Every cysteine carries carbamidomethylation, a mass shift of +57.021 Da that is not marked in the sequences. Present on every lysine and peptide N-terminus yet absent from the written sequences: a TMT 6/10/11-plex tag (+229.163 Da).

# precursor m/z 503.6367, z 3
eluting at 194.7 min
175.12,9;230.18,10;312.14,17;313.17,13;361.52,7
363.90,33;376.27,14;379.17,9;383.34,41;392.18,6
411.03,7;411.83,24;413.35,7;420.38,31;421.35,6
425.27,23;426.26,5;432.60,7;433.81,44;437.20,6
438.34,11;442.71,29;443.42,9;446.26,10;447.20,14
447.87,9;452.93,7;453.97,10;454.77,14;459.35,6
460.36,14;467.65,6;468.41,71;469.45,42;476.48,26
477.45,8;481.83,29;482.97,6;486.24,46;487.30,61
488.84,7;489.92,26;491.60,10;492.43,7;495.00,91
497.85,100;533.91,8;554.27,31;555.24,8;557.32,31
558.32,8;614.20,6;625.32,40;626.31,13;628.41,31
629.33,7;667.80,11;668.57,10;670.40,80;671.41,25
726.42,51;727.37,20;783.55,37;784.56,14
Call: VLDILTAELHR
Conf.: 99%
Mods: only the fixed ones
Chemical formula: C65[13C]4H118N17[15N]O19
Theoretical neutral mass: 1507.8925 Da
Precursor mass error: -2.8 ppm
Cleavages seen: 8 of 10
From protein: 2-Hydroxyacid oxidase 2 (Hao2, Q07523)
Residues: 320-330
Taxon: Rattus norvegicus
Neutral mass: 1507.888 Da
Termini: one end was not made by the enzyme
Annotated peaks:
mz,ion
175.12,y1
312.14,y2
363.90,y6^2
383.34,b5-H2O^2
392.18,b5^2
420.38,y7^2
425.27,y3
426.26,y3 iso1
433.81,b6-H2O^2
442.71,b6^2
497.85,precursor-H2O^3
533.91,b8-H2O^2
554.27,y4
555.24,y4 iso1
557.32,b3
558.32,b3 iso1
625.32,y5
626.31,y5 iso1
667.80,b10^2
670.40,b4
671.41,b4 iso1
726.42,y6
727.37,y6 iso1
783.55,b5
784.56,b5 iso1

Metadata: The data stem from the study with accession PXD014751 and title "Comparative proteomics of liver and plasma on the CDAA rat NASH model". The origin of the sample is Rattus norvegicus. Conditions of this sample: strain: Han Wistar (RjHan:WI); time: 12 weeks on diet; diet: CDAA and CSAA animals mixed in one TMT plex. The protein sample was treated with trypsin for digestion. Setup: Orbitrap Fusion Lumos, CID. Fragment masses are of low resolution, good to about 0.5 m/z.